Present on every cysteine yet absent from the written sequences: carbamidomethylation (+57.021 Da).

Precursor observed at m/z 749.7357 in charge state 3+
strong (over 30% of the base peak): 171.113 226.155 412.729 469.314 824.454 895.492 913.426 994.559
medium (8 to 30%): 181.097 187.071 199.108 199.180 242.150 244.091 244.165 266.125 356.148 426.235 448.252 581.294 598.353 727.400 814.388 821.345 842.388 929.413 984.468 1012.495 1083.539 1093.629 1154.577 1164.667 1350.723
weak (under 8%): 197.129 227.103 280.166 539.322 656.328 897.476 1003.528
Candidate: VAAPTVQTEGEAVVAPEEPKPK
Match probability: 0.99
Mods: none | Chemical formula: C99H163N25O34 | Bonds covered: 13 of 21 | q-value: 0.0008 | Peptide ends: one end was not made by the enzyme
Fragment ions: 824.454: y7; 171.113: b2; 895.492: y8; 412.729: y7(2+); 226.155: y2-18; 469.314: y4; 994.559: y9; 244.165: y2; 242.150: b3; 1083.539: b11; 426.235: internal-PTVQ; 581.294: internal-PEEPK; 199.108: internal-PT; 181.097: internal-PT-18; 727.400: y6; 1154.577: b12; 1093.629: y10; 356.148: internal-PEE; 448.252: y8(2+); 1350.723: y13; 598.353: y5; 187.071: internal-EG; 1164.667: y11; 656.328: internal-PTVQTE; 897.476: b9; 227.103: internal-PE; 539.322: b6; 1003.528: y19(2+)

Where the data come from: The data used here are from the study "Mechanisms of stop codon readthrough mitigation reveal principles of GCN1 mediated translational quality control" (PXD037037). The study's record names Caenorhabditis elegans and Homo sapiens. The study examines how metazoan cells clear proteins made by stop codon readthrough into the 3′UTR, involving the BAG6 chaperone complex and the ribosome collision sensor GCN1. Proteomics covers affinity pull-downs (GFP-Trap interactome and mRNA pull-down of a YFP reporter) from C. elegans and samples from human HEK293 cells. Protease: trypsin. Instrument and fragmentation method: Q Exactive HF, HCD.